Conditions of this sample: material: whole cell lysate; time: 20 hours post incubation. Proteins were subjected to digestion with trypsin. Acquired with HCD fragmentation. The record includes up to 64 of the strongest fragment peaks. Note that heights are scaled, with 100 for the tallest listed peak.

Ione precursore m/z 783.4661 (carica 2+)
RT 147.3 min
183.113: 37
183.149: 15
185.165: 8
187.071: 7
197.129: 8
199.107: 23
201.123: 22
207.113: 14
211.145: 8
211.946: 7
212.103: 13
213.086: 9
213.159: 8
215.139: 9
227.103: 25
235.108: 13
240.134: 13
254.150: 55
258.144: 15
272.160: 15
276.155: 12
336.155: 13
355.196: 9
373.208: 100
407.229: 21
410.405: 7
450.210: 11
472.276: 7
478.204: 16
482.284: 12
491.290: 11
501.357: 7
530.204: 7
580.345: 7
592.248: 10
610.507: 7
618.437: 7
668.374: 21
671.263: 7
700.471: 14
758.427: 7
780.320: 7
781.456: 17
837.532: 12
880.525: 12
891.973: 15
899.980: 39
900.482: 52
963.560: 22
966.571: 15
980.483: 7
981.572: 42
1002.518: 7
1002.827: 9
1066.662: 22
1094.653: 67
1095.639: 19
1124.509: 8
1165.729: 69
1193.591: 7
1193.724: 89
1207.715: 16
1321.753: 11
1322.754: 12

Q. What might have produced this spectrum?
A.
1) LSVRPDLVTLVPEK - confident

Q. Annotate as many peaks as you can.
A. 183.113: b2-H2O, 185.165: int. LV-CO, 197.129: int. VP, 199.107: int. PE-CO, 201.123: b2, 213.086: int. PD, 213.159: int. LV, 215.139: int. TL, 227.103: int. PE, 258.144: y2-H2O, 276.155: y2, 355.196: y3-H2O, 373.208: y3, 472.276: y4, 482.284: b9-H2O^2+, 491.290: b9^2+, 668.374: b6, 781.456: b7, 880.525: b8, 963.560: b9-H2O, 981.572: b9, 1066.662: a10, 1094.653: b10, 1165.729: a11, 1193.724: b11

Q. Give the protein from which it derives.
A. Pyridoxine 5'-phosphate synthase (pdxJ, Q8KFJ5), residues 81 to 94.

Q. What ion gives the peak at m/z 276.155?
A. m/z 276.155 = y2; the last 2 residues (EK), charge 1+.

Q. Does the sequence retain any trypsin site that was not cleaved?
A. Zero missed sites.